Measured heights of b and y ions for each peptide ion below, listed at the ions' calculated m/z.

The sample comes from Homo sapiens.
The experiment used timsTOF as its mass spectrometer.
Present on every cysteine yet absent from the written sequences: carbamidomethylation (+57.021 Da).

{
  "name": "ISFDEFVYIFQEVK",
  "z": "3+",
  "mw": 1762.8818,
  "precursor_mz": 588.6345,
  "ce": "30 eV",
  "ms2": {"503.2824": [389, "y4"], "650.3508": [902, "y5"], "739.3297": [654, "b6"], "763.4349": [442, "y6"], "838.3981": [999, "b7"], "926.4982": [539, "y7"], "1001.4615": [469, "b8"]}
}

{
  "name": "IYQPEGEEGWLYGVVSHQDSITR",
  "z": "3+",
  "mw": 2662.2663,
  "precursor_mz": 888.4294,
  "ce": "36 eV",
  "ms2": {"405.2133": [822, "b3"], "476.2827": [364, "y4"], "591.3097": [697, "y5"], "943.4592": [468, "y8"], "1081.5111": [999, "y19 2+"], "1130.0375": [780, "y20 2+"], "1189.5160": [541, "b10"], "1194.0668": [479, "y21 2+"]}
}

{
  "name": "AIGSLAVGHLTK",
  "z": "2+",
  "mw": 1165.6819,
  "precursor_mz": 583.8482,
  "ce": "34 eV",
  "ms2": {"248.1605": [999, "y2"], "361.2445": [351, "y3"], "555.3250": [632, "y5"], "654.3933": [585, "y6"], "725.4305": [484, "y7"], "838.5145": [343, "y8"], "925.5466": [570, "y9"], "982.5680": [617, "y10"]}
}

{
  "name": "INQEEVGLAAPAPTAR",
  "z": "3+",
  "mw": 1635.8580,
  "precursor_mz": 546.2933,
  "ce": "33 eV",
  "ms2": {"306.6768": [153, "y6 2+"], "347.2037": [111, "y3"], "356.1928": [80, "b3"], "444.2565": [559, "y4"], "485.2354": [120, "b4"], "512.3009": [93, "y11 2+"], "515.2936": [256, "y5"], "612.3464": [999, "y6"], "614.2780": [97, "b5"], "641.3435": [56, "y13 2+"], "683.3835": [243, "y7"], "713.3464": [62, "b6"], "754.4206": [160, "y8"], "770.3679": [172, "b7"], "867.5047": [60, "y9"], "883.4520": [127, "b8"], "924.5261": [81, "y10"], "954.4891": [69, "b9"], "1025.5262": [91, "b10"]}
}

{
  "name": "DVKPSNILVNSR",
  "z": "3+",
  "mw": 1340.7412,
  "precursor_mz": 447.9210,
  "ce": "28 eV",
  "ms2": {"262.1510": [267, "y2"], "294.6768": [353, "y5 2+"], "376.1939": [560, "y3"], "475.2623": [999, "y4"], "527.2824": [175, "b5"], "564.3302": [337, "y10 2+"], "588.3464": [622, "y5"], "641.3253": [692, "b6"], "701.4304": [151, "y6"], "754.4094": [229, "b7"], "867.4935": [135, "b8"], "999.5582": [151, "y9"]}
}

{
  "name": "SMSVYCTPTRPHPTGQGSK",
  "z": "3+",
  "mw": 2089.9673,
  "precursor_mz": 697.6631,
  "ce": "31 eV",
  "ms2": {"219.0798": [264, "b2"], "291.1663": [229, "y3"], "306.1118": [334, "b3"], "405.1802": [202, "b4"], "419.2249": [210, "y4"], "568.2435": [218, "b5"], "577.2940": [218, "y6"], "631.8336": [999, "y12 2+"], "674.3468": [365, "y7"], "682.3575": [439, "y13 2+"], "728.2742": [218, "b6"], "762.3728": [579, "y14 2+"], "843.9045": [952, "y15 2+"], "893.4387": [397, "y16 2+"], "908.4584": [218, "y9"], "936.9547": [315, "y17 2+"], "972.9382": [455, "b18 2+"], "1002.4749": [233, "y18 2+"], "1262.6600": [268, "y12"], "1363.7076": [365, "y13"], "1523.7383": [194, "y14"]}
}

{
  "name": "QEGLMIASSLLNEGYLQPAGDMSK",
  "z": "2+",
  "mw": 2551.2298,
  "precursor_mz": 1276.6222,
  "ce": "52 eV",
  "ms2": {"365.1853": [726, "y3"], "480.2122": [395, "y4"], "537.2337": [424, "y5"], "608.2708": [349, "y6"], "705.3236": [999, "y7"], "833.3822": [581, "y8"], "946.4662": [302, "y9"], "1109.5295": [250, "y10"], "1166.5510": [256, "y11"], "1295.5936": [308, "y12"], "1409.6366": [261, "y13"], "1522.7206": [505, "y14"], "1606.7781": [110, "b15"]}
}

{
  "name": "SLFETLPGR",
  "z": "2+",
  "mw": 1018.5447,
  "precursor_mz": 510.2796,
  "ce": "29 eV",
  "ms2": {"348.1918": [457, "b3"], "442.2773": [502, "y4"], "543.3250": [909, "y5"], "672.3675": [999, "y6"], "819.4359": [265, "y7"]}
}

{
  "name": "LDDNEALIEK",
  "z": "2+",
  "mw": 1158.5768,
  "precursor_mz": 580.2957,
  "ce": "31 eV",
  "ms2": {"276.1554": [689, "y2"], "344.1452": [239, "b3"], "389.2395": [538, "y3"], "458.1881": [267, "b4"], "502.3235": [370, "y4"], "573.3607": [693, "y5"], "587.2308": [478, "b5"], "658.2679": [247, "b6"], "702.4033": [541, "y6"], "771.3519": [784, "b7"], "816.4462": [760, "y7"], "884.4360": [255, "b8"], "931.4731": [386, "y8"], "1013.4786": [155, "b9"], "1046.5000": [999, "y9"]}
}

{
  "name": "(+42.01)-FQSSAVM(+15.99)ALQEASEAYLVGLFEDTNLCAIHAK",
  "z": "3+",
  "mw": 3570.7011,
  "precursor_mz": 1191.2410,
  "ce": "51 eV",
  "ms2": {"218.1499": [695, "y2"], "355.2088": [649, "y3"], "468.2929": [411, "y4"], "539.3300": [390, "y5"], "636.3061": [730, "y11 2+"], "699.3607": [350, "y6"], "794.8931": [446, "y14 2+"], "812.4447": [401, "y7"], "844.4272": [999, "y15 2+"], "926.4877": [152, "y8"], "982.5009": [512, "y17 2+"], "1018.0195": [599, "y18 2+"], "1027.5353": [172, "y9"], "1082.5408": [609, "y19 2+"], "1142.5623": [233, "y10"], "1271.6049": [243, "y11"], "1290.1260": [340, "y23 2+"], "1346.6680": [330, "y24 2+"], "1418.6732": [223, "y12"], "1588.7788": [538, "y14"]}
}

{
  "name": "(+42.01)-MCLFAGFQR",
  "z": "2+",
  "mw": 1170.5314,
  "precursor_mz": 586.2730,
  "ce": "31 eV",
  "ms2": {"334.0890": [530, "b2"], "447.1730": [456, "b3"], "450.2459": [215, "y3"], "507.2674": [345, "y4"], "578.3045": [474, "y5"], "594.2415": [390, "b4"], "665.2786": [94, "b5"], "725.3729": [999, "y6"], "838.4570": [777, "y7"], "998.4877": [372, "y8"]}
}